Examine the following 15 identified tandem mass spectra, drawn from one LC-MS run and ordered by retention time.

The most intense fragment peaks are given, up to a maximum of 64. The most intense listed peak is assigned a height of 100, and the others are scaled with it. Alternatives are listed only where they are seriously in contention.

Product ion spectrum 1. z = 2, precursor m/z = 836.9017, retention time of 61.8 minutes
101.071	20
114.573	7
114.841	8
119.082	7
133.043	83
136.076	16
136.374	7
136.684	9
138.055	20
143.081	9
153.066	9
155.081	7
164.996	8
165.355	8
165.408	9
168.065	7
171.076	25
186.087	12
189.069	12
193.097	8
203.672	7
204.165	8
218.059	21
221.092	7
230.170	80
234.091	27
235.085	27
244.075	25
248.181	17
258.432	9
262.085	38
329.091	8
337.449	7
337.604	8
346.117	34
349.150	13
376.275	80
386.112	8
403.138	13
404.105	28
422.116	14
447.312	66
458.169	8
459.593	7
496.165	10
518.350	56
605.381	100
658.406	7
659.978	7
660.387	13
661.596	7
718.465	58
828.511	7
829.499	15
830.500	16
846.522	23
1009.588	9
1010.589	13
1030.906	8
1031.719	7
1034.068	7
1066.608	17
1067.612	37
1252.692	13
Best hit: C(+57.02)TC(+57.02)GQGYQLSAAK(+229.16)
Est. probability: 99%
Annotation: y4 605.38, a1 133.04, cleaved tag 230.17, y1 376.28, y2 447.31, y5 718.47, y3 518.35, b2 262.09, internal C(+57.02)GQ 346.12, b3-H2O 404.11, a2 234.09, b2-H2O 244.08, y6 846.52, internal C(+57.02)G 218.06, Imm-Q 101.07, y8 1066.61, Imm-Y 136.08, y6-NH3 829.50, b3 422.12, internal QGY 349.15, internal C(+57.02)GQG 403.14, internal GQ 186.09, internal AA 143.08, y7 1009.59, internal GY-CO 193.10, internal GY 221.09, y6-H2O 828.51

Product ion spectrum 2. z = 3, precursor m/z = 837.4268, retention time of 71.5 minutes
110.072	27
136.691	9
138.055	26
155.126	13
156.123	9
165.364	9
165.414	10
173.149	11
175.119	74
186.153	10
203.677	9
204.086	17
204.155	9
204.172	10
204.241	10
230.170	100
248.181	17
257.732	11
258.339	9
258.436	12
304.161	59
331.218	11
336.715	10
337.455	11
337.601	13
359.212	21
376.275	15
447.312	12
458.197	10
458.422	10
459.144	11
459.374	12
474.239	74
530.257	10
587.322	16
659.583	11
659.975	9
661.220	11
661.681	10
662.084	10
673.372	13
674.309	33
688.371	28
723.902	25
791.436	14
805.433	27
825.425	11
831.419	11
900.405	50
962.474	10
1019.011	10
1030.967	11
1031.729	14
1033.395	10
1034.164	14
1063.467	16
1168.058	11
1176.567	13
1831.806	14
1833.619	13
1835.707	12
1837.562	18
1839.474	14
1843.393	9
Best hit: (+229.16)-EDITHTYK(+229.16)YPEGSPEER isolated at M+1
Est. probability: 99%
Annotation: cleaved tag 230.17, y1 175.12, b2 474.24, y2 304.16, y8 900.41, y6 674.31, b4 688.37, b9^2+ 805.43, Imm-H 110.07, b8^2+ 723.90, b1 359.21, y9 1063.47, b3 587.32, b5 825.43, a1 331.22, precursor-NH3^3+ 831.42, y4 530.26

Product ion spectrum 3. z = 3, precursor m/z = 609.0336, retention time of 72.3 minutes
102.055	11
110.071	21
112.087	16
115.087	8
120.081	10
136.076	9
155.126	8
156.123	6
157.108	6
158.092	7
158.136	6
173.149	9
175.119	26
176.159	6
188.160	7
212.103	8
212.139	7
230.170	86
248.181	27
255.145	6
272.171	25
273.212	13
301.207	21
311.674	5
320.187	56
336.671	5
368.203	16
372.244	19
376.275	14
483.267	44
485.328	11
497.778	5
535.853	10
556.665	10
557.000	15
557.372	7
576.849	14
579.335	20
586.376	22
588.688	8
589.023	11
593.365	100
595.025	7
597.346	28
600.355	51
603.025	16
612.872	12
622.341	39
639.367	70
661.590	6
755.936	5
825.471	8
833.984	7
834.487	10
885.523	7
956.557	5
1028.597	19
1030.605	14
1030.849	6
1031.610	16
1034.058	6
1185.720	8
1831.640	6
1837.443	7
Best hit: (+229.16)-AALDLK(+229.16)DPNRPR isolated at M+1
Est. probability: 99%
Annotation: b7^2+ 593.37, cleaved tag 230.17, y5 639.37, y5^2+ 320.19, b4 600.36, y5-NH3 622.34, y1 175.12, y2 272.17, internal DLK(+229.16) 586.38, b1 301.21, b2 372.24, precursor-NH3^3+ 603.03, internal PNR 368.20, Imm-R-NH3 112.09, a1 273.21, y8^2+ 612.87, b3 485.33, b6^2+ 535.85, b7 1185.72, internal PN 212.10, y1-NH3 158.09, y2-NH3 255.15, y1-H2O 157.11, y5-NH3^2+ 311.67

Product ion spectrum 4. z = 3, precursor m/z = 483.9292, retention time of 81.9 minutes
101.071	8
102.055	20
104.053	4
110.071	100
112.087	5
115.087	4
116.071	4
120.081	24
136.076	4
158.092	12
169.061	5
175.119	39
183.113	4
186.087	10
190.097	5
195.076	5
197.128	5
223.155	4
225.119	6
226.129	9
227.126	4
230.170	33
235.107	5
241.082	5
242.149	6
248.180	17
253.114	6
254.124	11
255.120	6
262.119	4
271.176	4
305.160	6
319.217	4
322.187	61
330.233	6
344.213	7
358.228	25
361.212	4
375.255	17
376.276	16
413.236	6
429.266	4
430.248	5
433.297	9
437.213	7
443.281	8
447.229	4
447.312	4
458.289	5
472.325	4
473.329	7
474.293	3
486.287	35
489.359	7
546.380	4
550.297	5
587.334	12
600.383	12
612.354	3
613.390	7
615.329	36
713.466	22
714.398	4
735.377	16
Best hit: (+229.16)-QQEVGQLDFR isolated at M+1
Est. probability: 99%
Annotation: y2 322.19, y1 175.12, b3 615.33, b2 486.29, cleaved tag 230.17, b1 358.23, Imm-F 120.08, Imm-E 102.06, y6 735.38, a3 587.33, y1-NH3 158.09, Imm-Q 101.07, y3 437.21, y2-NH3 305.16, a1 330.23, y4 550.30, a2 458.29, Imm-R-NH3 112.09, b4 714.40

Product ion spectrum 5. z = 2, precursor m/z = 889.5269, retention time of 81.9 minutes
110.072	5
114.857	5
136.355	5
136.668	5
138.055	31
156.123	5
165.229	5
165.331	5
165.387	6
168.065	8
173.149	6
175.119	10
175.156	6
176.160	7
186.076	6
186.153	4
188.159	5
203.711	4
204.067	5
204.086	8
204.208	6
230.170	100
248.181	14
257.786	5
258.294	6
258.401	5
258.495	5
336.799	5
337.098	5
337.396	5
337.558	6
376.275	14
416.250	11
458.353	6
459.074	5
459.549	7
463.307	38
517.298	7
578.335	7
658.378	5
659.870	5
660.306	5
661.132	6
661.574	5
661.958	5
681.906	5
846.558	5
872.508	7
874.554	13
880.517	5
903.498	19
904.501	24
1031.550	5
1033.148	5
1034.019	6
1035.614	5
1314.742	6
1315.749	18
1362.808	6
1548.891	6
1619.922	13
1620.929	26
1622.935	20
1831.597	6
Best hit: (+229.16)-WTK(+229.16)PVEDSK(+229.16) isolated at M+1
Est. probability: 99%
Annotation: cleaved tag 230.17, y2 463.31, y6 isotope 904.50, y6 903.50, b7 isotope 1315.75, y1 376.28, b3 874.55, b1 416.25, y3 578.34, b2 517.30, b7 1314.74, a3 846.56, precursor-NH3^2+ 880.52

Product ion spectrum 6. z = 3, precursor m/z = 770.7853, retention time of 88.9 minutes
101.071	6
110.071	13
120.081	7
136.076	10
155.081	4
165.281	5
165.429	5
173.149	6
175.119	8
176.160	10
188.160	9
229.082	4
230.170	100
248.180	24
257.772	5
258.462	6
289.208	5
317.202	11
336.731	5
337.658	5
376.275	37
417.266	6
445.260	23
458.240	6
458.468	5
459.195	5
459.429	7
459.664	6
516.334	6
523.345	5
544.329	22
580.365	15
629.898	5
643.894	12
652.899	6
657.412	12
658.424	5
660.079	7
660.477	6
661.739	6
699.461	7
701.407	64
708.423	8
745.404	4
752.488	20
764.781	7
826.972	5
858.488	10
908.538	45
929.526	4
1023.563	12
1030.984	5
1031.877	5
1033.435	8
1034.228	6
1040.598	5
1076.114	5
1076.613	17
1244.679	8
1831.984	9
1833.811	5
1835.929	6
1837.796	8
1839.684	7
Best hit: (+229.16)-SQVISNAK(+229.16)N(+0.98)TVQGFK(+229.16) isolated at M+1
Est. probability: 90%
Annotation: cleaved tag 230.17, b9^2+ 701.41, y6 908.54, y1 376.28, b2 445.26, b3 544.33, y3 580.37, b8^2+ 643.89, y7 1023.56, b4 657.41, b1 317.20, b6 858.49, y4 708.42, Imm-F 120.08, precursor-NH3^3+ 764.78, Imm-Q 101.07, a3 516.33, a2 417.27, y11^2+ 826.97, y2 523.35, a1 289.21, b7 929.53

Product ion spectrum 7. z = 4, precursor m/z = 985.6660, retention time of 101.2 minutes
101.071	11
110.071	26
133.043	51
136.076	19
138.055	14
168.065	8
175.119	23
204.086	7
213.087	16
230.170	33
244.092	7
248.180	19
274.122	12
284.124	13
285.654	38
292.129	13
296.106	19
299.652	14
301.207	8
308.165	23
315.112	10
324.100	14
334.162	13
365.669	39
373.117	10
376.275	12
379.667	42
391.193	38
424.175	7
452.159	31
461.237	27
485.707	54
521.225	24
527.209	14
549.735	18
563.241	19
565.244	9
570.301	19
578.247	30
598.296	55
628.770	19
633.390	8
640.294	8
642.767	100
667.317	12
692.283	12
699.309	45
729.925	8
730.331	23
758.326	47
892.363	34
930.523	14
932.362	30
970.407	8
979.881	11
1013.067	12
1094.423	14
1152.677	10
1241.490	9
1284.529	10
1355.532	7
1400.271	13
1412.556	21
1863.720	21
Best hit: (+229.16)-AC(+57.02)HC(+57.02)PDAGGELIC(+57.02)YQLPGC(+57.02)HGNFSDAEEGDSER isolated at M+2
Est. probability: 95%
Annotation: b10^2+ 642.77, b3 598.30, b6^2+ 485.71, Imm-C(cam) 133.04, b4 758.33, b11^2+ 699.31, b4^2+ 379.67, y3 391.19, y8 892.36, cleaved tag 230.17, internal C(+57.02)YQ 452.16, b9^2+ 578.25, y17^2+ 932.36, b2 461.24, Imm-H 110.07, b7^2+ 521.23, y1 175.12, a4 730.33, y13 1412.56, y17 1863.72, internal C(+57.02)Y-CO 296.11, y5 563.24, a3 570.30, Imm-Y 136.08, b8^2+ 549.74, internal PD 213.09, y10 1094.42, internal PDAGGE 527.21, b3^2+ 299.65, internal C(+57.02)Y 324.10, internal YQ 292.13, internal PDA 284.12, y6 692.28, internal IC(+57.02) 274.12, Imm-Q 101.07, internal PGC(+57.02) 315.11, b10 1284.53, internal C(+57.02)PD 373.12, y11 1241.49, internal IC(+57.02)YQ 565.24, b1 301.21, b6 970.41, internal DAG 244.09, y12 1355.53

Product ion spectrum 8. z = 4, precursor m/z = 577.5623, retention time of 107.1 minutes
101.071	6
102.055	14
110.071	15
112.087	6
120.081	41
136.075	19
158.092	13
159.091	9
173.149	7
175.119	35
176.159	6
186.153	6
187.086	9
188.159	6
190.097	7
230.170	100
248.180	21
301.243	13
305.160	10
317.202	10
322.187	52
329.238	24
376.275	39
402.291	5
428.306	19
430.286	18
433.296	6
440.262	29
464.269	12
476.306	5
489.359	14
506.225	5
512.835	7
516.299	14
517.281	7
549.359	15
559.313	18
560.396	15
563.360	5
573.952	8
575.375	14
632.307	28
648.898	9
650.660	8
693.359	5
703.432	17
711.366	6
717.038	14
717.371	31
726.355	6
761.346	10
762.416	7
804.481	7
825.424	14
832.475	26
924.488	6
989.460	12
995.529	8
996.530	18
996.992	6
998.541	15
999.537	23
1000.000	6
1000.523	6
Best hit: (+229.16)-GTEDELDK(+229.16)YSEALK(+229.16) with a sodium ion in place of a proton (+21.982 Da) (unlocalised)
Est. probability: 90%
Annotation: cleaved tag 230.17, y1 376.28, b4 632.31, Imm-Y 136.08, y10^3+ 559.31, y3 560.40, y2 489.36, Imm-E 102.06, y9^3+ 516.30, b5 761.35, y7^2+ 648.90, b3 517.28

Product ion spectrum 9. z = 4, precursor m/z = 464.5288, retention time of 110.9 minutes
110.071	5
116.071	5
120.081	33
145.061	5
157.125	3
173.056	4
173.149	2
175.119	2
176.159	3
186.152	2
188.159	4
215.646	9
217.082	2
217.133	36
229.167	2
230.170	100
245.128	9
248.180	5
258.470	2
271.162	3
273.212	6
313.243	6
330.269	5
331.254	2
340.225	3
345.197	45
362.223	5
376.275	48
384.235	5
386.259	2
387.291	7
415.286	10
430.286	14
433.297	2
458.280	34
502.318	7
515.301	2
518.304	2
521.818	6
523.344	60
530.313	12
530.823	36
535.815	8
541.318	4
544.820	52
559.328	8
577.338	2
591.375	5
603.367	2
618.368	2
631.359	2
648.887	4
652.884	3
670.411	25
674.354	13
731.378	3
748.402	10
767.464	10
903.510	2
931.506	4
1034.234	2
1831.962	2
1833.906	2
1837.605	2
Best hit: (+229.16)-DITN(+0.98)GK(+229.16)PFFK(+229.16)
Est. probability: 99%
Annotation: cleaved tag 230.17, y2 523.34, b6^2+ 544.82, y1 376.28, b1 345.20, internal PF-CO 217.13, b2 458.28, Imm-F 120.08, y3 670.41, a2 430.29, b4 674.35, internal N(+0.98)GK(+229.16) 530.31, y4 767.46, internal GK(+229.16) 415.29, internal PF 245.13, b3 559.33, b6-H2O^2+ 535.82, internal GK(+229.16)-CO 387.29, y6^2+ 591.38, y4^2+ 384.24, internal N(+0.98)G-CO 145.06, b3-H2O 541.32, internal N(+0.98)G 173.06, y7^2+ 648.89, b5 731.38, internal TN(+0.98) 217.08, internal TN(+0.98)GK(+229.16) 631.36

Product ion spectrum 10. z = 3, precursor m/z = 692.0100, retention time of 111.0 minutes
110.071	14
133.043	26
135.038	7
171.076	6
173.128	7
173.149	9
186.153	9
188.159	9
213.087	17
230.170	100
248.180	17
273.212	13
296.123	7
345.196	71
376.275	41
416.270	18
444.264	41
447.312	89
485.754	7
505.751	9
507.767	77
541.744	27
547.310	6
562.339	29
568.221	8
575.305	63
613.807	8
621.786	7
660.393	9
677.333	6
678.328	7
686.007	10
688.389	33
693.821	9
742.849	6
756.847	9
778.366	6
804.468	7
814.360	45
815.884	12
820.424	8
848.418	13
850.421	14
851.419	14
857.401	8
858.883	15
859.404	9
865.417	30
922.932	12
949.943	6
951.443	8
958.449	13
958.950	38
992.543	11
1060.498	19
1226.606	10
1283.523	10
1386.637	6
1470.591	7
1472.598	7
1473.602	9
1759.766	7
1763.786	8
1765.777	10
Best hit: (+229.16)-DVMIC(+57.02)PDTSLEDAK(+229.16), carrying a sodium ion in place of a proton (+21.982 Da) at an undetermined site
Est. probability: 90%
Annotation: cleaved tag 230.17, y2 447.31, b1 345.20, b3 575.31, y1 376.28, b2 444.26, b4 688.39, y13^2+ 865.42, y3 562.34, Imm-C(cam) 133.04, a2 416.27, b5 848.42, y12^2+ 815.88, y7 992.54, precursor-H2O^3+ 686.01, y9 1226.61, y10^2+ 693.82, a4 660.39, a5 820.42, y9^2+ 613.81, y5 804.47, a3 547.31, y10 1386.64

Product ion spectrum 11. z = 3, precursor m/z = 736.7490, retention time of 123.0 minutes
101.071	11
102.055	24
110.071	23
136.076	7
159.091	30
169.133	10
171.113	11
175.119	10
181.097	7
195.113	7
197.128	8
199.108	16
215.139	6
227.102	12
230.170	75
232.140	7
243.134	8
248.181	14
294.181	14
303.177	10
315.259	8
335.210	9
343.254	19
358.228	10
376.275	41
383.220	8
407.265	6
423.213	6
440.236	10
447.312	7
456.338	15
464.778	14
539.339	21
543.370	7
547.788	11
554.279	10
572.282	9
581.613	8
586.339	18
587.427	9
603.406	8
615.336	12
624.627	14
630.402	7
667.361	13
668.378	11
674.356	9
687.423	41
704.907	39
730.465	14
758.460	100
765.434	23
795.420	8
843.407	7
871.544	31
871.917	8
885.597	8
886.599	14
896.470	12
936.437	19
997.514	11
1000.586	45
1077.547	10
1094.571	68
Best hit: (+229.16)-ILSSGAIEIPTTQLNHAGR isolated at M+1
Est. probability: 99%
Annotation: b6 758.46, cleaved tag 230.17, y10 1094.57, b8 1000.59, b5 687.42, b7 871.54, Imm-E 102.06, Imm-H 110.07, b1 343.25, internal PT 199.11, b2 456.34, a6 730.47, y6 667.36, y8 896.47, y9 997.51, internal PT-CO 171.11, y10^2+ 547.79, Imm-Q 101.07, y5 554.28, y3 303.18, y4 440.24, y1 175.12, y10-NH3 1077.55, a1 315.26, internal IE 243.13, y7 795.42, internal PT-H2O 181.10, b3 543.37, b4 630.40, y2 232.14, internal IE-CO 215.14, y4-NH3 423.21

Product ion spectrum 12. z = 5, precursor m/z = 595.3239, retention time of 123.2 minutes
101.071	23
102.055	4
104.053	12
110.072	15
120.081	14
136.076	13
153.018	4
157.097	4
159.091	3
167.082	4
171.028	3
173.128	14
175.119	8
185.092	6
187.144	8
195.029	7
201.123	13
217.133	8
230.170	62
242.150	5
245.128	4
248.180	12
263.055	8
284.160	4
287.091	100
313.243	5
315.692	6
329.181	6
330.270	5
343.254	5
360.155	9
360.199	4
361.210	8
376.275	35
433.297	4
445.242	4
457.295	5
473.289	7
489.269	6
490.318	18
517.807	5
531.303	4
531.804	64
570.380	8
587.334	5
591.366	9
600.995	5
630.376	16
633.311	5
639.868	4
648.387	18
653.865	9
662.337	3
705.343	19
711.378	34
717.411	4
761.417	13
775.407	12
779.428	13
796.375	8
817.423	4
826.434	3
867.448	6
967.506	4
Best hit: (+229.16)-MQTDK(+229.16)PFDQTTISLQMGTNK(+229.16) isolated at M+1
Est. probability: 99%
Annotation: b5^2+ 531.80, cleaved tag 230.17, y1 376.28, b8^2+ 711.38, Imm-Q 101.07, b4 705.34, y4 648.39, y2 490.32, y4-H2O 630.38, internal IS-CO 173.13, Imm-F 120.08, y5 779.43, y5-H2O 761.42, internal IS 201.12, b9^2+ 775.41, Imm-M 104.05, b7^2+ 653.87, y3 591.37, internal PFD 360.16, internal PF-CO 217.13, b1 361.21, y2-NH3 473.29, internal SLQ 329.18, b2 489.27, b11-H2O^2+ 867.45, y4-H2O^2+ 315.69, internal LQ 242.15, internal DK(+229.16)PF 717.41, b10-NH3^2+ 817.42, b13-H2O^2+ 967.51, y6-H2O^2+ 445.24, internal PF 245.13

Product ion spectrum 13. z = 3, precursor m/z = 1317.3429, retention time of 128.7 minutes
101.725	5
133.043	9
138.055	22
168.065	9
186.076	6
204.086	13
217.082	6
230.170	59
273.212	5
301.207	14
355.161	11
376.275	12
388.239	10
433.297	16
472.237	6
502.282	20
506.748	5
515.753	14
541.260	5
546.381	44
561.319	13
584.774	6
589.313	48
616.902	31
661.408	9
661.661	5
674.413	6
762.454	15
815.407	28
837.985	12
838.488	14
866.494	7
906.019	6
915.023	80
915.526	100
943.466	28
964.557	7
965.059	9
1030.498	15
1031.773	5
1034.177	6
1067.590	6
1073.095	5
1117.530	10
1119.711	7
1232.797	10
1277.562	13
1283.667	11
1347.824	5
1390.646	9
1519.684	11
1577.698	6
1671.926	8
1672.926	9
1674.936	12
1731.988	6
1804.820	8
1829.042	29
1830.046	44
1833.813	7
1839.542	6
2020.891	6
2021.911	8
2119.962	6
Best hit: (+229.16)-ASNSPEQSSC(+57.02)LEGLDSEVPGPTEDLK(+229.16)TDLGK(+229.16) isolated at M+2
Est. probability: 99%
Annotation: y13^2+ isotope 915.53, y13^2+ 915.02, cleaved tag 230.17, b4 589.31, y13 isotope 1830.05, y3 546.38, y7^2+ 616.90, y13 1829.04, b6 815.41, b7 943.47, b3 502.28, y2 433.30, b8 1030.50, y5 762.45, b1 301.21, y11^2+ isotope 838.49, a4 561.32, b10 1277.56, y1 376.28, y11^2+ 837.99, b12 1519.68, internal PEQ 355.16, b9 1117.53, b2 388.24, y7 1232.80, b11 1390.65, Imm-C(cam) 133.04, y14^2+ isotope 965.06, y4 661.41, b17 isotope 2021.91, b15 1804.82, y6 1119.71, y14^2+ 964.56, y12^2+ 866.49, internal SE 217.08, y8^2+ 674.41, y13-H2O^2+ 906.02, b17 2020.89, y12 1731.99, b18 2119.96, a1 273.21, y8 1347.82

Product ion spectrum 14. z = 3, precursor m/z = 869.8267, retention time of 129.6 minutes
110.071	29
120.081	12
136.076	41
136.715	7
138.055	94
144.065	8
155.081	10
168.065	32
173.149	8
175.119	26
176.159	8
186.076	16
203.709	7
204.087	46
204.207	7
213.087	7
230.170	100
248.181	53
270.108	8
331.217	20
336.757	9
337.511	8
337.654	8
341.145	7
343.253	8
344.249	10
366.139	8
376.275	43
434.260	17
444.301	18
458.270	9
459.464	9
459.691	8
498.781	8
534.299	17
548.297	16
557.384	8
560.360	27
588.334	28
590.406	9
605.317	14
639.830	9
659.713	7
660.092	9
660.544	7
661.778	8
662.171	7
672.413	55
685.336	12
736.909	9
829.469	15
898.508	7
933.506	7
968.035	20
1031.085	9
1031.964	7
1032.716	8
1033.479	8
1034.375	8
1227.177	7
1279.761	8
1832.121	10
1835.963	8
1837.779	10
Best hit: (+229.16)-TLIDPENMLATTNK(+229.16)TEK(+229.16) isolated at M+1
Est. probability: 90%
Annotation: cleaved tag 230.17, b4 672.41, y1 376.28, b1 331.22, y13^2+ 968.04, b2 444.30, b3 557.38, y7 1279.76, b6 898.51

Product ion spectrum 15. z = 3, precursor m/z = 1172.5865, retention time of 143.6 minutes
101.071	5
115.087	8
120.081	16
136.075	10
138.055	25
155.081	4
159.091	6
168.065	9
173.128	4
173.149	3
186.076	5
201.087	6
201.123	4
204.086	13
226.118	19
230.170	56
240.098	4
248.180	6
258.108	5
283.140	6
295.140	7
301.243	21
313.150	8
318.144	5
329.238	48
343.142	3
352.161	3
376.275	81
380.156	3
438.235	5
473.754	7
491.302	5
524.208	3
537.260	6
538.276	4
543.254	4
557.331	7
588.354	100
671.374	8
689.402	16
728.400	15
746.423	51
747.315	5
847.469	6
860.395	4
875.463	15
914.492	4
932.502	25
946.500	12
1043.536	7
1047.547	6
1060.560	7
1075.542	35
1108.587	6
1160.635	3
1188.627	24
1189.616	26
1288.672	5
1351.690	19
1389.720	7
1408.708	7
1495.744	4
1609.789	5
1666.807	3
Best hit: (+229.16)-VPMNGFAELYGSNGPQSFTVEQWGTPDK(+229.16) isolated at M+1
Est. probability: 98%
Annotation: y3 588.35, y1 376.28, cleaved tag 230.17, y5 746.42, b1 329.24, b8 1075.54, y6 932.50, b9 1188.63, a1 301.24, b10 1351.69, internal PQ 226.12, y4 689.40, Imm-F 120.08, b5 728.40, b6 875.46, b7 946.50, Imm-Y 136.08, b4 671.37, internal PQS 313.15, internal PQS-H2O 295.14, y7 1060.56, y10 1389.72, b11 1408.71, y7-NH3 1043.54, b3 557.33, Imm-W 159.09, a6 847.47, internal GPQ 283.14, a8 1047.55, internal AE 201.09, b13 1609.79, Imm-Q 101.07, internal EQ 258.11, y2 491.30, y9 1288.67, b12 1495.74, y6-H2O 914.49, internal VEQW 543.25, internal GP 155.08, internal EQ-H2O 240.10, internal TV-CO 173.13, internal TV 201.12, a9 1160.64, b14 1666.81, internal PMN 343.14

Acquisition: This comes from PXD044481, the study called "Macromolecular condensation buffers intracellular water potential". The analysed material came from Mus musculus. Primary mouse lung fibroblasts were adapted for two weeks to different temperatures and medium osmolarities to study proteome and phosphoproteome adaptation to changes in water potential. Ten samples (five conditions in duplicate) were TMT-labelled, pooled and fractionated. Recorded for this sample: material: primary lung fibroblasts; tmt channels: control, hypoosmotic, hyperosmotic, low temperature, high temperature (duplicates) mixed in one run. The protease used was trypsin. Measured on Q Exactive (HCD).